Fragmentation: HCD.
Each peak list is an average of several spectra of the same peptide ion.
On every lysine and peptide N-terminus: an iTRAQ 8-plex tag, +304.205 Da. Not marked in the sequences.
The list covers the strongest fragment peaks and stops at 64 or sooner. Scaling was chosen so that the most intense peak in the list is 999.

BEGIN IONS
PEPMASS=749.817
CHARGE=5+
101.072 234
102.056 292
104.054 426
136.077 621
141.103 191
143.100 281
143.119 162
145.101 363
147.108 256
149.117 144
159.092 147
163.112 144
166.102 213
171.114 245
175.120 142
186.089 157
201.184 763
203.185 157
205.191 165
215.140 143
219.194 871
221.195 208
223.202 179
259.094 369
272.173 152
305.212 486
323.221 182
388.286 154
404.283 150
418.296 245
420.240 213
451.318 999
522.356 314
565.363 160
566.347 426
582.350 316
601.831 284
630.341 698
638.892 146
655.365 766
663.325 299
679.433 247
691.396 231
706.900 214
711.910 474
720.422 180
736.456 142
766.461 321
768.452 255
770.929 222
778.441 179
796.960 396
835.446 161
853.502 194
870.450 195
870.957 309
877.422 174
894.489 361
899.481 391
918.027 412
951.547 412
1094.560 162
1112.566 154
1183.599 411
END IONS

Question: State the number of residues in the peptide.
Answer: 25 residues.

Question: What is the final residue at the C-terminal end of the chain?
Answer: Arginine [R].

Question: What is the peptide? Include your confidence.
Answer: DNEVDKILGLEIGADDYITKPFNPR
Reliability: very high

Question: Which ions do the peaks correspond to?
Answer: Imm-E = 102.056, Imm-Y = 136.077, y1 = 175.120, y2 = 272.173, tag ion = 305.212, b1 = 420.240, y7++ = 582.350, y5 = 630.341, y8++ = 638.892, b6++ = 655.365, b3 = 663.325, b7++ = 711.910, y9++ = 720.422, b8++ = 768.452, b9++ = 796.960, y11++ = 835.446, b10++ = 853.502, y12++ = 870.957, b5 = 877.422, y13++ = 899.481, b11++ = 918.027

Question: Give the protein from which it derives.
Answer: Aerobic respiration control protein ArcA (arcA, P0A9Q1), residues 84 to 108.

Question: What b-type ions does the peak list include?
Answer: b1, b3, b5, b6, b7, b8, b9, b10 and b11.